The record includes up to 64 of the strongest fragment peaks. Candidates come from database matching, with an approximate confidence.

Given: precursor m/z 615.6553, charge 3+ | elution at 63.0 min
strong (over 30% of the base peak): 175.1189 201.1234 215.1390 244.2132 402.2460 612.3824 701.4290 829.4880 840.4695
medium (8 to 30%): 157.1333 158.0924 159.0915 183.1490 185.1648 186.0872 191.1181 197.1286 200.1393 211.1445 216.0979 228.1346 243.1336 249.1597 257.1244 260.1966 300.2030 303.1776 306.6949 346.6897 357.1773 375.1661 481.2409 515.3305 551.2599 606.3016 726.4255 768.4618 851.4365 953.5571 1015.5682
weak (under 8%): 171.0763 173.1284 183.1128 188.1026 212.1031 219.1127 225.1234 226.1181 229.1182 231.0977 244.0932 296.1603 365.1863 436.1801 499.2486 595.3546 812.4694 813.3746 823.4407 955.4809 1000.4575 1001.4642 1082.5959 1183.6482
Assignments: {"y1": 175.1189, "y2": 303.1776, "y3": 402.2460, "y4": 515.3305, "y5": 612.3824, "y5^2": 306.6949, "y6": 726.4255, "y7": 840.4695, "y8": 953.5571, "y9": 1082.5959, "y10": 1183.6482, "b2": 243.1336, "b5": 499.2486, "y1-17": 158.0924, "y5-17": 595.3546, "y7-17": 823.4407, "b2-18": 225.1234, "b3-18": 296.1603, "b5-18": 481.2409, "a2": 215.1390, "int. PI-28": 183.1490, "int. AN": 186.0872, "int. LN-28": 200.1393, "int. PI": 211.1445, "int. NP": 212.1031, "int. LN": 228.1346, "int. TE": 231.0977, "int. ANA": 257.1244, "int. ELN": 357.1773}
Putative peptide: EIANAYTELNNPIVQR (99%)
Modified residues: none; Elemental formula: C80H129N23O27; Calculated mass: 1843.9428 Da; Explained intensity: 53%; Bond coverage: 12 of 15; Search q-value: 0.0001; Protein match: Lysine--tRNA ligase (EHI_047810, C4M7X2); Precursor neutral mass: 1843.944 Da

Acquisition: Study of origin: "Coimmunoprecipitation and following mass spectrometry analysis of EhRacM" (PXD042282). Sample: Entamoeba histolytica HM-1:IMSS. Recorded for this sample: strain: HM-1:IMSS; material: trophozoites; genotype: empty vector (pEhEx-HA mock); treatment: DSP crosslinking; medium: BIS medium; extract: anti-HA co-immunoprecipitation eluate. The sample was digested using trypsin. The data come from Orbitrap Fusion Lumos.